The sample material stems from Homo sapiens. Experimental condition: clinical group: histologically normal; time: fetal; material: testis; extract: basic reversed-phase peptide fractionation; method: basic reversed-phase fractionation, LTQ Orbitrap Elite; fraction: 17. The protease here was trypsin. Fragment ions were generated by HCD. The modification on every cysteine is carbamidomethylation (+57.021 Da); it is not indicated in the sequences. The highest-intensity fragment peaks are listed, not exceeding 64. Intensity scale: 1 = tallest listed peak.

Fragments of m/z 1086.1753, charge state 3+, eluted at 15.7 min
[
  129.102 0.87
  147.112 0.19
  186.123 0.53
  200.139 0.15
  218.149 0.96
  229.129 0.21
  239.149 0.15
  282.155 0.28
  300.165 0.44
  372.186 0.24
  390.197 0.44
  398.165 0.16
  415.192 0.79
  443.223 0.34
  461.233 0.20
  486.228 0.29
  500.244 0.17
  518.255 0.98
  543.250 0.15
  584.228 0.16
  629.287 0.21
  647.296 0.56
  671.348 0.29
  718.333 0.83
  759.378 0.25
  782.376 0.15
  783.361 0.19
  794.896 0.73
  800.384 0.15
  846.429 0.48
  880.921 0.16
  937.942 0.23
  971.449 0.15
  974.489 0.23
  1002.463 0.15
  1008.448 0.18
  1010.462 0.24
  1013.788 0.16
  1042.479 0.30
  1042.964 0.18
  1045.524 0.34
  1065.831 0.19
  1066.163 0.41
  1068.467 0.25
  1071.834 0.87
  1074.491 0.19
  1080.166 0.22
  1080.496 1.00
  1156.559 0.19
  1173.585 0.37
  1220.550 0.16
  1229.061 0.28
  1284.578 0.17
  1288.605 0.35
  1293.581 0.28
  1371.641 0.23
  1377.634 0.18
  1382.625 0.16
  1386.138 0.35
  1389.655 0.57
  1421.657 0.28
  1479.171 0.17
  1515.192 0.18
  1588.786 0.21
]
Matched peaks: y1 +K = 147.112, y2 +A = 218.149, y4 +GD = 390.197, y5 +A = 461.233, y6 +G = 518.255, y7 +E = 647.296, y8 +A = 718.333, y9 +K = 846.429, y10 +Q = 974.489, y11 +A = 1045.524, y12 +Q = 1173.585, y13 +D = 1288.605, y14 +T = 1389.655, y15++ +K = 759.378, y16 +A = 1588.786, y16++ = 794.896, y18++ +GD = 880.921, y19++ +N = 937.942, y20++ +E = 1002.463, y25++ = 1229.061, y26++ +E = 1293.581, y28++ +GK = 1386.138, y29++ +A = 1421.657, y30++ +D = 1479.171, b2 +[+43.0058]-GK = 229.129, b3 +A = 300.165, b4 +D = 415.192, b5 +A = 486.228, b6 +G = 543.250, b7 +K = 671.348, b8 +E = 800.384, b10 +GN = 971.449, b14 = 1382.625, y1-H2O = 129.102, y2-H2O = 200.139, y4-H2O = 372.186, y5-H2O = 443.223, y6-H2O = 500.244, y7-H2O = 629.287, y12-NH3 = 1156.559, y14-H2O = 1371.641, y25-NH3++ = 1220.550, y26-H2O++ = 1284.578, y28-NH3++ = 1377.634, b3-H2O = 282.155, b4-NH3 = 398.165, b8-H2O = 782.376, b8-NH3 = 783.361, b11-NH3 = 1068.467, prec-H2O+++ = 1080.166, prec-NH3+++ = 1080.496, int. GK = 186.123, int. PAENGD = 584.228
Sequence: [+43.0058]-GKADAGKEGNNPAENGDAKTDQAQKAEGAGDAK, fairly high, 95%
Calculated monoisotopic mass: 3255.4988 Da; Mass error: +1.6 ppm; Stretches of unproven order: G1-K2, G9-N10, N11-A13, G16-D17, G30-D31